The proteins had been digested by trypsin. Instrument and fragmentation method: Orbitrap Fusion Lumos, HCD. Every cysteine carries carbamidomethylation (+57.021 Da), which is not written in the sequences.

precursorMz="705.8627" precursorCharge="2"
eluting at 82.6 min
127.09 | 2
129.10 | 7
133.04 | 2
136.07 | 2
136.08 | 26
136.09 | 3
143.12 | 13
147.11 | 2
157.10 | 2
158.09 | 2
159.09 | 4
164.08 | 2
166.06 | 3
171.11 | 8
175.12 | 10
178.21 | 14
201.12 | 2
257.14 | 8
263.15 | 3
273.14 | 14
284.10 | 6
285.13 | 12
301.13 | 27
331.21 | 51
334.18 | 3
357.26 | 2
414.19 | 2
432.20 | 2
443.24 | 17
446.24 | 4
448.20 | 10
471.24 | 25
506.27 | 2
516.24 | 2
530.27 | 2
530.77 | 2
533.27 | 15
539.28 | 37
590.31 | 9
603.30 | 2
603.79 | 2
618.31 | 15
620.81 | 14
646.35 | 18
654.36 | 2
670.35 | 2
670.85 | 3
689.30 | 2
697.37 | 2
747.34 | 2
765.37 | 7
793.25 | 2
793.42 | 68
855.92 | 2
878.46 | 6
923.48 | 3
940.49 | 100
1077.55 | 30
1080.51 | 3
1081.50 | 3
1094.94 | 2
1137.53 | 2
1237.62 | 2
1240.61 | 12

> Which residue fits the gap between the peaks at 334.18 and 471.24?
The observed gap, 137.06, agrees with the residue mass of histidine (H), 137.06.

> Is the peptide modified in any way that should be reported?
No, none to report.

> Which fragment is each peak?
175.12 y1
331.21 y3
446.24 y4
533.27 y5
646.35 y6
793.42 y7
940.49 y8
1077.55 y9
539.28 y9^2+
1240.61 y10
620.81 y10^2+
670.35 y11^2+
171.11 b2
334.18 b3
471.24 b4
618.31 b5
765.37 b6
878.46 b7
1080.51 b9
1137.53 b10
158.09 y1-17
516.24 y5-17
530.27 y9-18^2+
143.12 a2
443.24 a4
590.31 a5
129.10 GV-28 internal
157.10 GV internal
201.12 IS internal
257.14 HF-28 internal
273.14 YH-28 internal
285.13 HF internal
301.13 YH internal
432.20 HFF internal
448.20 YHF internal
136.08 imm(Y)
530.77 y9-18^2+ isotope
670.85 y11^2+ isotope

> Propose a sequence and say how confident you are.
AVYHFFISDGVR
Certainty: very strong

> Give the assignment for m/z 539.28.
The peak at m/z 539.28 belongs to y9^2+, i.e. the last 9 residues (HFFISDGVR), charge 2+.